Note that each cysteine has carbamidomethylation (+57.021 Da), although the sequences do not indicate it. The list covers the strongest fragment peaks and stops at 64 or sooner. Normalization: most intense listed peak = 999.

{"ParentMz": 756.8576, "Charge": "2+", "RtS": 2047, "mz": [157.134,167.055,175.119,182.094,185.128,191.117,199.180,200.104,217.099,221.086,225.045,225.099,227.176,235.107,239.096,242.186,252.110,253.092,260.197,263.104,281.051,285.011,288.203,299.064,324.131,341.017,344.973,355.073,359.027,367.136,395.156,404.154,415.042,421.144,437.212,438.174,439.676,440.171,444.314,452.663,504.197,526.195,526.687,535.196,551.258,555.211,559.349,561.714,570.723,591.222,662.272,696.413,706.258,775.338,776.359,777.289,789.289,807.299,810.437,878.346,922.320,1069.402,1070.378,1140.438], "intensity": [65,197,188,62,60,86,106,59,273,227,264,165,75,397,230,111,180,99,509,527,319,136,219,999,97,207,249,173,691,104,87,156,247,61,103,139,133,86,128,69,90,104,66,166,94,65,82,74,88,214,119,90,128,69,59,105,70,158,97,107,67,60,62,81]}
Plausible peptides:
1. FDTN[Deamidated]SHNHDALLK, probability 0.80
2. FDTNSHN[Deamidated]HDALLK, probability 0.15
Localization is not certain.
Measured neutral mass: 1511.701 Da
Fragment annotation (best match): b(2) at 263.104, y(2) at 260.197, a(2) at 235.107, b(9)++ at 535.196, int. NHDA at 438.174, y(4) at 444.314, y(2)-H2O at 242.186, int. NHD at 367.136, b(9)-H2O++ at 526.195, int. HDAL at 437.212, y(7) at 810.437, int. HDA at 324.131, int. HNHD at 504.197, y(6) at 696.413, b(10)++ at 570.723, y(5) at 559.349, b(10) at 1140.438, b(10)-H2O++ at 561.714, b(9)-NH3++ at 526.687, b(9) at 1069.402

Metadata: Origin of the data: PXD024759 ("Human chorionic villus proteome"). The sample was prepared from Homo sapiens. Recorded for this sample: material: chorionic villus. The proteins underwent trypsin digestion. Recorded on Q Exactive.